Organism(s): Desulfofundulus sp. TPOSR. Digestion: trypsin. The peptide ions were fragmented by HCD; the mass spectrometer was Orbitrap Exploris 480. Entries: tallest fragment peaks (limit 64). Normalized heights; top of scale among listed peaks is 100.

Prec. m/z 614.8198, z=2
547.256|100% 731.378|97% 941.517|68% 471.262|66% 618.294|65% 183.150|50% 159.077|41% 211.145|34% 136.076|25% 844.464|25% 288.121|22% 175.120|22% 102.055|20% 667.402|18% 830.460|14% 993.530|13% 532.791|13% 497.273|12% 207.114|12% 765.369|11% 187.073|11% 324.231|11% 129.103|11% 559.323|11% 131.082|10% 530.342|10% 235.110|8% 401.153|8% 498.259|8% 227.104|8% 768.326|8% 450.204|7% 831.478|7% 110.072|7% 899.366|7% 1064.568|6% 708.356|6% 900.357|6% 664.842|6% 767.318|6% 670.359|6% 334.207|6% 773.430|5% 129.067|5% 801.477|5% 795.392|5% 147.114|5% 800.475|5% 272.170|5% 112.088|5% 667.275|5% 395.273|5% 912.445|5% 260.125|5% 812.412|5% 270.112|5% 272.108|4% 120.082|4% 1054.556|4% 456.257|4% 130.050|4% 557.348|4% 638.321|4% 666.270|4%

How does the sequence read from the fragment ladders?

Charge 2+ and m/z 614.8198 put the neutral mass of the precursor at 1227.625 Da.

y ions, from the C-terminus, starting at water plus a proton (19.018):
y1 147.114: +128.096 = K
y3 450.204: +303.090 = perhaps C(+71.04) + E (order unknown)
y4 547.256: +97.052 = P
y5 618.294: +71.038 = A
y6 731.378: +113.084 = L/I
y7 844.464: +113.086 = L/I
y8 941.517: +97.053 = P
From the last y ion to the whole peptide (MH+): 287.12 = perhaps C(+71.04) + L/I, or T + W (order unknown)

b series, reading in from the N-terminus, initial value a proton (1.007):
b2 159.077: +158.070 = perhaps A + S, or G + T (order unknown)
b3 288.121: +129.044 = E
b5 498.259: +210.138 = perhaps L/I + P (order unknown)

Result: {158.070}EPLLAP{303.090}K, incomplete where a mass is shown. Read L as L or I.

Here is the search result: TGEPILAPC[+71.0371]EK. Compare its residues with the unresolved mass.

158.070 = TG (calculated 158.069)
303.090 = C[+71.0371]E (calculated 303.089)
Peptide mass: 1227.617 Da (calculated).

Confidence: secure, 99%
Interpreted peaks:
* 547.256 = y4
* 731.378 = y6
* 941.517 = y8
* 471.262 = y8^2+
* 618.294 = y5
* 183.150 = internal-PI-28
* 159.077 = b2
* 211.145 = internal-PI
* 844.464 = y7
* 288.121 = b3
* 102.055 = immonium E
* 324.231 = internal-PIL
* 129.103 = y1-18
* 131.082 = a2
* 401.153 = internal-PC[+71.0371]E
* 498.259 = b5
* 227.104 = internal-EP
* 450.204 = y3
* 147.114 = y1
* 260.125 = a3
* 270.112 = b3-18
* 272.108 = internal-PC[+71.0371]
Likely co-fragmented peptide: EGTPMTYAYYHQVKR, 3+, precursor 615.30. Ions: y1 175.120, b2 187.073, y4 530.342, y5 667.402, y7 993.530, y8 1064.568